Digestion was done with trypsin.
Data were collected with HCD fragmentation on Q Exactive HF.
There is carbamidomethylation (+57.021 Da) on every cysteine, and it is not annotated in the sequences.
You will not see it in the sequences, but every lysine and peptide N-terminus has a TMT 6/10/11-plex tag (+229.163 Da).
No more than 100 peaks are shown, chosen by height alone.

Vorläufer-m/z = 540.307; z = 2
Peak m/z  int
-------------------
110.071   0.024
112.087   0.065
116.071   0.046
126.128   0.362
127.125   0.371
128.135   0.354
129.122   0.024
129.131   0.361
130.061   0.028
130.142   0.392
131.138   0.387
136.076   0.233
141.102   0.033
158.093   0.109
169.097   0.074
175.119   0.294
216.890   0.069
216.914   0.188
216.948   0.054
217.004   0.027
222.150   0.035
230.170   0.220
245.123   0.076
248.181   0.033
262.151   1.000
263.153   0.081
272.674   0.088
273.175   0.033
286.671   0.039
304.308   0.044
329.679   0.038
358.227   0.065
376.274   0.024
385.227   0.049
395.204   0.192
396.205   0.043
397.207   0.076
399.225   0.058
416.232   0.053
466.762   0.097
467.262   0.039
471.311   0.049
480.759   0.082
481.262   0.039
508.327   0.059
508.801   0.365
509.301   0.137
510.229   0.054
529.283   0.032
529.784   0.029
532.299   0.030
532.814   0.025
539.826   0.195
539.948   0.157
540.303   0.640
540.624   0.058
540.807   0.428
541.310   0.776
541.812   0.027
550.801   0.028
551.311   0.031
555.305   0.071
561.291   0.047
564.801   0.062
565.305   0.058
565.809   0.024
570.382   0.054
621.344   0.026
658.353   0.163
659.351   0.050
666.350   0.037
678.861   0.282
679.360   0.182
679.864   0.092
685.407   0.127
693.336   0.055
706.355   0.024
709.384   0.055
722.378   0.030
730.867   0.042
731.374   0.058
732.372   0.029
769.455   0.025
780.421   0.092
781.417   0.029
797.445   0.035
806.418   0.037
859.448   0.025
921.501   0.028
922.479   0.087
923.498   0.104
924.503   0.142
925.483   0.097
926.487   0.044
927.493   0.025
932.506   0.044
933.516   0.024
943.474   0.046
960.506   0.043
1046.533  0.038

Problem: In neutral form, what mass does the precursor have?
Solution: M = (m/z − 1.00728) × 2 = 1078.599 Da.

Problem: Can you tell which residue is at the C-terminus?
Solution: R (arginine).

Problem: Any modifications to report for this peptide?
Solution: Yes; deamidation on N4.

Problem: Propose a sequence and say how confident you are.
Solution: QIVN(deam)GYR (85%); alternatively QLVN(deam)GYR (10%)
The I/L forms fit the peaks equally well.

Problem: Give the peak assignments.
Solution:
mz,ion
112.087,imm. R-NH3
126.128,tag reporter
127.125,tag reporter
128.135,tag reporter
129.131,tag reporter
130.142,tag reporter
131.138,tag reporter
136.076,imm. Y
158.093,y1-NH3
175.119,y1
230.170,cleaved tag
358.227,b1
395.204,y3
396.205,y3 isotope
471.311,b2
510.229,y4
540.303,parent(2+)
540.807,parent(2+) isotope
570.382,b3
685.407,b4
722.378,y6

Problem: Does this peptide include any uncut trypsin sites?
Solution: No, none.

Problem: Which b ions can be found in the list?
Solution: b1, b2, b3 and b4.